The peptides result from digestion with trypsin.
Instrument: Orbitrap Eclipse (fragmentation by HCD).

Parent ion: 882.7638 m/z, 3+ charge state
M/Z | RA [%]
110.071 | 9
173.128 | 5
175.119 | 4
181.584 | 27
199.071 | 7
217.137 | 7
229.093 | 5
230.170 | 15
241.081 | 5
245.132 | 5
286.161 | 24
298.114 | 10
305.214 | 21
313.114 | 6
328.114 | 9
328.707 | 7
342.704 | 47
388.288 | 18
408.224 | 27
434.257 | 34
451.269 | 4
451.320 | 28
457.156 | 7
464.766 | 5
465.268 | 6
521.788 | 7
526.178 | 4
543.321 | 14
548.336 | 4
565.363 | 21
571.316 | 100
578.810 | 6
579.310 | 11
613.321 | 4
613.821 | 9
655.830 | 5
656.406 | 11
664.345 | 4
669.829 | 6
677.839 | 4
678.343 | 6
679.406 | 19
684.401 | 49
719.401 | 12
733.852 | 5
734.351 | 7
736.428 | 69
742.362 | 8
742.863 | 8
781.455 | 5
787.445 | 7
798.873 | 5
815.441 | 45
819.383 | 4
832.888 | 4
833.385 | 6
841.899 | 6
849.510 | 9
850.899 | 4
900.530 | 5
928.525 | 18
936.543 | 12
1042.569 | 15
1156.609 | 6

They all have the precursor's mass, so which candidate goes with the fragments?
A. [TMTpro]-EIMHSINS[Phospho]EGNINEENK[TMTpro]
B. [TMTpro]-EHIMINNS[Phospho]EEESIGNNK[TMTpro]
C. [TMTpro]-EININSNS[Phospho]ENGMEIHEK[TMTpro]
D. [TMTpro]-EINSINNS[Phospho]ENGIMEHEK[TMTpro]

B

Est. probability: 0.99
Explained peaks: 110.071 immonium H, 217.137 internal IM-CO, 229.093 internal NN, 245.132 internal IM, 286.161 b2^2, 305.214 cleaved tag, 342.704 b3^2, 408.224 b4^2, 434.257 b1, 451.320 y1, 464.766 b5^2, 465.268 b5^2 13C, 521.788 b6^2, 543.321 a2, 548.336 y2-NH3, 565.363 y2, 571.316 b2, 578.810 b7^2, 613.321 b8-H3PO4^2, 656.406 a3, 677.839 b9-H3PO4^2, 678.343 b9-H3PO4^2 13C, 679.406 y3, 684.401 b3, 719.401 y4-NH3, 736.428 y4, 742.362 b10-H3PO4^2, 742.863 b10-H3PO4^2 13C, 787.445 a4, 815.441 b4, 849.510 y5, 900.530 a5, 928.525 b5, 936.543 y6, 1042.569 b6, 1156.609 b7